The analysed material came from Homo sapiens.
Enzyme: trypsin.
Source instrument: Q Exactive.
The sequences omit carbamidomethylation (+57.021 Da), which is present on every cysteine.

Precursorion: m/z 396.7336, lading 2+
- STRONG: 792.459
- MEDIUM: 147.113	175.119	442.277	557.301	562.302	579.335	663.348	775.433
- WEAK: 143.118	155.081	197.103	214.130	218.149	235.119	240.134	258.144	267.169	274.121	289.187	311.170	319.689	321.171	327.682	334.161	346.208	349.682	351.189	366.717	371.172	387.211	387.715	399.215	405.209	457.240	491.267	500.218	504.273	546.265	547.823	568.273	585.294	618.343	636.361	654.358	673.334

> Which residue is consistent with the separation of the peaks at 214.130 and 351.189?
The interval measures 137.059 and matches histidine (H), residue mass 137.059.

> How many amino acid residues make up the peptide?
Its length is 7 residues.

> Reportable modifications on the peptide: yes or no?
No.

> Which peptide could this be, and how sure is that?
GRHPLGR - high

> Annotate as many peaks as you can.
m/z 175.12: y1
m/z 197.10: b2-NH3
m/z 214.13: b2
m/z 334.16: b3-NH3
m/z 351.19: b3
m/z 442.28: y4
m/z 579.34: y5
m/z 618.34: b6
m/z 792.46: precursor

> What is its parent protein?
Secretory phospholipase A2 receptor (PLA2R1, Q13018), residues 622 to 628.

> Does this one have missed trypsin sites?
The enzyme failed to cut after R2, giving a count of 1.

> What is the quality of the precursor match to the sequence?
Calculated m/z: 396.7330; error: +1.5 ppm.